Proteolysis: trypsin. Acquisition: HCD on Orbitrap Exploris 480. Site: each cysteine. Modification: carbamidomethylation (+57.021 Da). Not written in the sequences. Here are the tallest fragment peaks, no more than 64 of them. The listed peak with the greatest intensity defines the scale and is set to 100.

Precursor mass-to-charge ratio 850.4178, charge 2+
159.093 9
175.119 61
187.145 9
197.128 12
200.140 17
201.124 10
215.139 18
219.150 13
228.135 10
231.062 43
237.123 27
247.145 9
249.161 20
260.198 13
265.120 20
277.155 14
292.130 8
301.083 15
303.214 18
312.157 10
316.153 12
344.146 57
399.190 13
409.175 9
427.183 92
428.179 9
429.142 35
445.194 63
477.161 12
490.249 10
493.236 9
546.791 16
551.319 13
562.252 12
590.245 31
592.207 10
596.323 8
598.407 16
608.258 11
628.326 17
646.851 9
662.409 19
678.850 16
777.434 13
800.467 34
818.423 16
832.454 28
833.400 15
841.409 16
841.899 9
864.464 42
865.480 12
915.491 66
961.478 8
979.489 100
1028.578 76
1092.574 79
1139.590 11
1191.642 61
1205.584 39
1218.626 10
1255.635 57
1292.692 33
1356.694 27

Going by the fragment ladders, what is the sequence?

Precursor m/z 850.4178, charge 2+, neutral mass 1698.821 Da.

y ladder (C-terminus first), start = water + proton (19.018):
y1 175.119: +156.101 = R
y2 303.214: +128.095 = K
y(n) 662.409: +359.195 = an unread stretch
y(n) 777.434: +115.025 = D
y(n) 864.464: +87.030 = S
y(n) 979.489: +115.025 = D
y(n) 1092.574: +113.085 = L/I
y(n) 1255.635: +163.061 = Y
y(n) 1356.694: +101.059 = T
Step from the final y ion to the whole peptide (MH+): 343.13 = an unread stretch

b ladder (N-terminus first), start = proton (1.007):
b2 231.062: +230.055 = maybe D + D
b3 344.146: +113.084 = L/I
b4 445.194: +101.048 = T
b5 608.258: +163.064 = Y

Result: [230.055 Da]LTYLDSD[359.195 Da]KR, incomplete where a mass is shown. Read L as L or I.

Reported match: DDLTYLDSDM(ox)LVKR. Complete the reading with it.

Gap 230.055 -> DD (230.054)
Gap 359.195 -> M(ox)LV (359.188)
The whole peptide comes to 1698.813 Da, against 1698.821 measured.

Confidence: 0.99
Marked peaks:
- y1+, 175.119
- int. LT-CO, 187.145
- int. LT-H2O, 197.128
- int. LT, 215.139
- b2+, 231.062
- int. TY-CO, 237.123
- int. YL-CO, 249.161
- int. TY, 265.120
- int. YL, 277.155
- y2+, 303.214
- a3+, 316.153
- b3+, 344.146
- b4-H2O+, 427.183
- b4+, 445.194
- y8++, 490.249
- y9++, 546.791
- b5-H2O+, 590.245
- y10-CH4SO++, 596.323
- y5-CH4SO+, 598.407
- b5+, 608.258
- y10++, 628.326
- y11-CH4SO++, 646.851
- y5+, 662.409
- y11++, 678.850
- y6+, 777.434
- y7-CH4SO+, 800.467
- p-H2O++, 841.409
- p-NH3++, 841.899
- y7+, 864.464
- y8-CH4SO+, 915.491
- y8-H2O+, 961.478
- y8+, 979.489
- y9-CH4SO+, 1028.578
- y9+, 1092.574
- y10-CH4SO+, 1191.642
- y10+, 1255.635
- y11-CH4SO+, 1292.692
- y11+, 1356.694